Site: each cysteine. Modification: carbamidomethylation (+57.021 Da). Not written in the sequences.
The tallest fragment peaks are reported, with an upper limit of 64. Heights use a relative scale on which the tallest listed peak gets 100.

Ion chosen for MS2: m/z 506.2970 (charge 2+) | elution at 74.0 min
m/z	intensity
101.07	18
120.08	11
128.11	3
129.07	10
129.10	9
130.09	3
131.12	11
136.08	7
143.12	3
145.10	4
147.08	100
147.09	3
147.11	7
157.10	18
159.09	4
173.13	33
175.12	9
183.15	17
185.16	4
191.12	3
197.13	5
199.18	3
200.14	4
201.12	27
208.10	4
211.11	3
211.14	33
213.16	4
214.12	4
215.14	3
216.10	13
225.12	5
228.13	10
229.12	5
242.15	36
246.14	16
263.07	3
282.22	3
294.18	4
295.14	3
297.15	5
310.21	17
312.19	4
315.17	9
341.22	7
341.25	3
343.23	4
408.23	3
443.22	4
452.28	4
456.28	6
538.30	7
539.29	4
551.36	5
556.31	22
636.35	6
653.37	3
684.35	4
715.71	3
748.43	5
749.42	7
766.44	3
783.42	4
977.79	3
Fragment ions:
* 147.08 = y2 +GA
* 246.14 = y3 +V
* 456.28 = y5 +PL
* 242.15 = b2 +LQ
* 341.22 = b3 +V
* 556.31 = b5 +NT
* 653.37 = b6 +P
* 766.44 = b7 +L
* 129.07 = y2-H2O
* 228.13 = y3-H2O
* 225.12 = b2-NH3
* 538.30 = b5-H2O
* 748.43 = b7-H2O
* 749.42 = b7-NH3
* 294.18 = int. TPL-H2O
* 297.15 = int. VNT-H2O
* 310.21 = int. PLV
* 312.19 = int. TPL
* 315.17 = int. VNT
* 443.22 = int. QVNT
* 101.07 = immonium Q
* 539.29 = b5-H2O iso1
Top candidate: LQVNTPLVGA
Probability: 99%
Lower-ranked matches: nothing close
PTMs: none | Explained intensity: 50% | Backbone bonds with an ion: 6 of 9 | Measured neutral mass: 1010.579 Da | Specificity: one end was not made by the enzyme

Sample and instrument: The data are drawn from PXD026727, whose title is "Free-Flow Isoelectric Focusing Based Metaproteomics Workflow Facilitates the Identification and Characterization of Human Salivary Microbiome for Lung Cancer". Saliva pellets cleaned by differential centrifugation and 5 µm filtration, FFIEF fractionated into 8 pooled fractions, SDS/urea lysis, FASP trypsin digestion; EASY-nLC 1000 with Q Exactive Plus, 120 min gradient, positive mode, top-20 DDA. Enzyme: trypsin. Tandem mass spectra were obtained on Q Exactive Plus by means of HCD fragmentation.